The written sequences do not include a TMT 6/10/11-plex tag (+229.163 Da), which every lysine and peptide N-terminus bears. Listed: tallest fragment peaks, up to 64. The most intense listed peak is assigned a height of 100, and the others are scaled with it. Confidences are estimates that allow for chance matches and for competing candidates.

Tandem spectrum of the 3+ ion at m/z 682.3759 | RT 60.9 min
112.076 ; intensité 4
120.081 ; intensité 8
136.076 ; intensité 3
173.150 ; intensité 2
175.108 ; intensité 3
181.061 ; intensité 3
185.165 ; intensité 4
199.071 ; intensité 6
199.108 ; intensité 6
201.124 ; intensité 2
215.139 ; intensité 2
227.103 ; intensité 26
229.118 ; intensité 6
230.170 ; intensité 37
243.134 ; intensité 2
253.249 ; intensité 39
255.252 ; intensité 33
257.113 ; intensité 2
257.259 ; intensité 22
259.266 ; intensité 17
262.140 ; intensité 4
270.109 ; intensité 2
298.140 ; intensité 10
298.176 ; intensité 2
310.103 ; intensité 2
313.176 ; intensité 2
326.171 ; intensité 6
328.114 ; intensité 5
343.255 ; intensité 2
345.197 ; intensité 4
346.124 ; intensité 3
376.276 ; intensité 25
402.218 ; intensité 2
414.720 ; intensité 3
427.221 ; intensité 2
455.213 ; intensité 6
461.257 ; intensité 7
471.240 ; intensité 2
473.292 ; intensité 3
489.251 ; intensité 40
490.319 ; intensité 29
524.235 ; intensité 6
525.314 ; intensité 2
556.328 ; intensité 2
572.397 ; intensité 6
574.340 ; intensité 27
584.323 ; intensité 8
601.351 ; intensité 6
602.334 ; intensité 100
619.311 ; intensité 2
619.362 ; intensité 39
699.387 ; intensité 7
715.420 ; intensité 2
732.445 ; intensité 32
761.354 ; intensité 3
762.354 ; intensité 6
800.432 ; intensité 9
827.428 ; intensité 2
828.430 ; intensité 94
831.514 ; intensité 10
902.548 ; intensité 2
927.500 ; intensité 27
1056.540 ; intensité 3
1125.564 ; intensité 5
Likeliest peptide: DGSIPEVESAVIENK (prob. 0.99)
Elemental formula: C83[13C]8H151N19[15N]2O31 | Monoisotopic mass: 2044.1094 Da | Matched intensity: 74% | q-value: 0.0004 | Protein: Chalcone-flavonone isomerase family protein (KIW84_066409, A0A9D5ABK6) | Neutral mass: 2044.106 Da | Order not shown by the fragments: none
What each peak is:
internal PE-28	199.11
internal SI	201.12
internal IE-28	215.14
internal PE	227.10
internal EV	229.12
tag ion	230.17
internal IE	243.13
internal SIP	298.18
internal PEV	326.17
b1	345.20
y1	376.28
b2	402.22
internal SIPE	427.22
internal PEVE	455.21
a3	461.26
b3-18	471.24
y2-17	473.29
b3	489.25
y2	490.32
a4	574.34
b4-18	584.32
y3-18	601.35
b4	602.33
y3	619.36
b5	699.39
y4-17	715.42
y4	732.45
a6	800.43
b6	828.43
y5	831.51
y6	902.55
b7	927.50
b8	1056.54
b9-18	1125.56

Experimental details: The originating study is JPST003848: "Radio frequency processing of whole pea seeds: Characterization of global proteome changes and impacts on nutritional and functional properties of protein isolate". The sample originates from Lathyrus oleraceus subsp. oleraceus. Conditions of this sample: material: seed protein isolate. Peptides were generated by digestion with trypsin. Measurements were performed with Q Exactive as the instrument.